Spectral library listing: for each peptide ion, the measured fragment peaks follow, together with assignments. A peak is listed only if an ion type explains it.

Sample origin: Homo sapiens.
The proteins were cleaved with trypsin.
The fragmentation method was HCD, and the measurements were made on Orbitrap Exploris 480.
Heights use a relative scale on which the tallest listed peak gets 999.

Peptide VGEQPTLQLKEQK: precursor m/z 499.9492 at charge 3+
[157.097,500] = b2
[159.077,215] = int. GE-CO
[171.113,147] = int. PT-CO
[181.098,128] = int. PT-H2O
[187.072,396] = int. GE
[199.108,192] = int. PT
[240.099,293] = int. EQ-H2O
[257.162,109] = y2-H2O
[258.109,201] = int. EQ
[258.146,242] = a3
[275.170,180] = y2
[286.142,190] = b3
[315.129,222] = int. GEQ
[386.203,114] = y3-H2O
[404.215,95] = y3
[414.198,113] = b4
[440.253,152] = int. QPTL
[443.775,98] = y7++
[532.310,219] = y4
[533.814,94] = y9-H2O++
[534.313,157] = y9-NH3++
[542.822,999] = y9++
[597.847,360] = y10-H2O++
[598.342,482] = y10-NH3++
[645.400,242] = y5
[699.885,228] = y12++
[756.430,126] = y6-NH3
[773.456,237] = y6
[886.548,301] = y7
[987.593,231] = y8
[1084.640,794] = y9
Assignment confidence: 99%

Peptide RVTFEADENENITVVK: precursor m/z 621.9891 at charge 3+
[201.125,269] = int. VT
[246.182,240] = y2
[345.250,205] = y3
[446.298,410] = y4
[476.297,213] = a4
[504.296,507] = b4
[559.380,186] = y5
[633.336,999] = b5
[673.426,358] = y6
[704.371,595] = b6
[819.391,745] = b7
[948.444,364] = b8
Assignment confidence: 99%